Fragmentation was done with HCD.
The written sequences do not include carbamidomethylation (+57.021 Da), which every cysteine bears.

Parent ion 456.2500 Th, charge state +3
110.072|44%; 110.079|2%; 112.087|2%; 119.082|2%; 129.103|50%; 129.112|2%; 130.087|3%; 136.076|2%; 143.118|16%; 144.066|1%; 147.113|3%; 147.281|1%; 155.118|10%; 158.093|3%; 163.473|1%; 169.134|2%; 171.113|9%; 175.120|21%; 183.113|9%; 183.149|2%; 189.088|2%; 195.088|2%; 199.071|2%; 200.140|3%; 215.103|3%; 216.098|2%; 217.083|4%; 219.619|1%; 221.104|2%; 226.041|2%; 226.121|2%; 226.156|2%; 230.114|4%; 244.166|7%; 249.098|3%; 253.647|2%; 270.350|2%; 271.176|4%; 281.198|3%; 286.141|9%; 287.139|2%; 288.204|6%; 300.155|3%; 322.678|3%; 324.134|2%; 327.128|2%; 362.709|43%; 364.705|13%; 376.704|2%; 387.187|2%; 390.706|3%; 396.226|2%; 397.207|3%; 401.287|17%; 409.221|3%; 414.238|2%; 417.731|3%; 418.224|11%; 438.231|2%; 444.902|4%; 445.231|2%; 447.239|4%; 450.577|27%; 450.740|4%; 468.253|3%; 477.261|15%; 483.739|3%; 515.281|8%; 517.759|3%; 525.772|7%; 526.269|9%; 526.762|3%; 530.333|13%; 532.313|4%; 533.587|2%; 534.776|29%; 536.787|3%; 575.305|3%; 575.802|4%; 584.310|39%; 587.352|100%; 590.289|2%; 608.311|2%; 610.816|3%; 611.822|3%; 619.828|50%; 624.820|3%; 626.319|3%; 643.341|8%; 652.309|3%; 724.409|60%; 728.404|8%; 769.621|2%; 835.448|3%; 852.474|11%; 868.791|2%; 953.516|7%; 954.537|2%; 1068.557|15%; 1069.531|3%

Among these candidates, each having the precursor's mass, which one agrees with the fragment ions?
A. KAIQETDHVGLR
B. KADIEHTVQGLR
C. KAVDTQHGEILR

Candidate C. For the b and y ions, the match counts are 5 for A, 5 for B and 20 for C.

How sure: strong
Marked peaks:
mz,ion
175.120,y1
288.204,y2
401.287,y3
530.333,y4
587.352,y5
724.409,y6
362.709,y6^2
852.474,y7
953.516,y8
477.261,y8^2
1068.557,y9
534.776,y9^2
584.310,y10^2
619.828,y11^2
200.140,b2
414.238,b4
515.281,b5
643.341,b6
390.706,b7^2
483.739,b9^2
158.093,y1-17
271.176,y2-17
835.448,y7-17
417.731,y7-18^2
418.224,y7-17^2
468.253,y8-18^2
525.772,y9-18^2
526.269,y9-17^2
575.305,y10-18^2
575.802,y10-17^2
610.816,y11-18^2
183.113,b2-17
281.198,b3-18
396.226,b4-18
397.207,b4-17
626.319,b6-17
450.577,parent-17^3
143.118,int(AV-28)
171.113,int(AV)
189.088,int(DT-28)
195.088,int(HG)
199.071,int(DT-18)
215.103,int(VD)
217.083,int(DT)
230.114,int(TQ)
286.141,int(AVD)
300.155,int(GEI)
387.187,int(AVDT)
110.072,immonium H
112.087,immonium R-17
129.112,immonium R